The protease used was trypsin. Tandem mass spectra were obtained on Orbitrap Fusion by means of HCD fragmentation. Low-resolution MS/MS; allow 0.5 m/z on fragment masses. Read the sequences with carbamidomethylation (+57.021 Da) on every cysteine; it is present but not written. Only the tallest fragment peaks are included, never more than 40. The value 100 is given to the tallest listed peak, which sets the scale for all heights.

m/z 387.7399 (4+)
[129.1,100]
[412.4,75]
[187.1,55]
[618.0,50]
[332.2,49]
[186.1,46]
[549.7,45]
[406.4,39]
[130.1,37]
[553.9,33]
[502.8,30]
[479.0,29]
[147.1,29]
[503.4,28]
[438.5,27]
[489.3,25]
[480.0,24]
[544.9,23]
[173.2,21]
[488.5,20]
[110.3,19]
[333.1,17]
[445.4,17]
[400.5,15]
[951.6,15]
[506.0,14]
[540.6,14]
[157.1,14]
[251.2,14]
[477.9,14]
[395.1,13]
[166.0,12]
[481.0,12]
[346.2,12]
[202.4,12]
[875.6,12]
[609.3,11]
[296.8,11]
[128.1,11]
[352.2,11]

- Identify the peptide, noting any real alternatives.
  VTIHSGRPGVVIGKK (0.99)

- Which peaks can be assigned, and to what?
  110.3 H immonium | 129.1 y1-H2O+ | 147.1 y1+ | 173.2 a2+ | 251.2 b7+++ | 332.2 y3+ | 406.4 b12+++ | 412.4 y12+++ | 445.4 y4+ | 502.8 b10++ | 506.0 y10++ | 540.6 y11-H2O++ | 549.7 y11++ | 618.0 y12++

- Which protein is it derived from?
  Small ribosomal subunit protein uS3 (rpsC, A0A1S1P4Z3), residues 66 to 80.

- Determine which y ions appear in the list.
  y1, y3, y4, y10, y11 and y12.

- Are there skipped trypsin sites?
  Total missed: 1 (after K14).

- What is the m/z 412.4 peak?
  m/z 412.4 represents y12+++, namely the last 12 residues (HSGRPGVVIGKK), charge 3+.